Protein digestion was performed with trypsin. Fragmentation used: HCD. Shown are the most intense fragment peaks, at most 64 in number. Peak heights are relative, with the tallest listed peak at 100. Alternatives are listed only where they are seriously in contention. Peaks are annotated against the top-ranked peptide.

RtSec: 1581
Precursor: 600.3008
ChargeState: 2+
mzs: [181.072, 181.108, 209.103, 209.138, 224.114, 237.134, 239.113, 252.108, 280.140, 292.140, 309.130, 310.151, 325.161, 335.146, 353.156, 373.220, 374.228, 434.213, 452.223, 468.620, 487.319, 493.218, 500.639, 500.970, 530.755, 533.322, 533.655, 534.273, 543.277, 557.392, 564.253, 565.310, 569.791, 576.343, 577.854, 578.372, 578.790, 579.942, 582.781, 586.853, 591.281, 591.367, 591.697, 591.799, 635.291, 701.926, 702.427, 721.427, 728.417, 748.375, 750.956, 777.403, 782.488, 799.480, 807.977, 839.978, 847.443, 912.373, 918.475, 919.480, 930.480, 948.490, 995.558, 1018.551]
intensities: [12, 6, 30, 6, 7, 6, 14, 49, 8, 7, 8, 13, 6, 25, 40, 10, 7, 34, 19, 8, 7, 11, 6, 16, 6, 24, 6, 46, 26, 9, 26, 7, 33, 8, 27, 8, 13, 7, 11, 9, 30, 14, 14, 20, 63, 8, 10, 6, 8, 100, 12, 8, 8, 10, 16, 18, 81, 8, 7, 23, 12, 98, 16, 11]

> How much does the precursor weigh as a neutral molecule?
1198.587 Da, i.e. (m/z − 1.00728) × 2.

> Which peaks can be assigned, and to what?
{"748.375": "y7", "948.490": "y9", "847.443": "y8", "635.291": "y6", "252.108": "b2", "534.273": "y10-H2O++", "353.156": "b3", "434.213": "b4-H2O", "564.253": "y5", "543.277": "y10++", "335.146": "b3-H2O", "452.223": "b4", "239.113": "internal HT", "930.480": "y9-H2O", "493.218": "y4", "224.114": "a2", "565.310": "b5", "325.161": "a3"}

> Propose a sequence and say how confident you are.
(+43.01)-AHTVLAASC(+57.02)AR (99%)

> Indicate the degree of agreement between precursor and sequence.
The computed m/z is 600.3011; the error is therefore -0.5 ppm.

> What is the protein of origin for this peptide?
Protein THEM6 (THEM6, Q8WUY1), residues 96 to 106.

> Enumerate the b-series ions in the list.
b2, b3, b4 and b5.